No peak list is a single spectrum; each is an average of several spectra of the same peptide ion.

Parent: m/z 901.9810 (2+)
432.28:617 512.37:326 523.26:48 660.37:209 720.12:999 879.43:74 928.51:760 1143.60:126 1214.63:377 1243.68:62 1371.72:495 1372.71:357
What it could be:
1) FAEPQFRPAVVESVAR [90%]
Modifications: none; Molecular formula: C82H127N23O23; Bonds covered: 3 of 15; Protein: High-affinity zinc uptake system protein ZnuA (znuA, P39172)
Annotation:
| m/z | ion |
|---|---|
| 432.28 | y4 |
| 660.37 | y6 |
| 523.26 | b9(2+) |
| 1143.60 | b10 |
| 1371.72 | b12 |
| 1214.63 | a11 |
| 1372.71 | b12 iso1 |

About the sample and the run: Sampled organism(s): Escherichia coli. The peptide ions were fragmented by HCD. Low-resolution MS/MS; allow 0.5 m/z on fragment masses.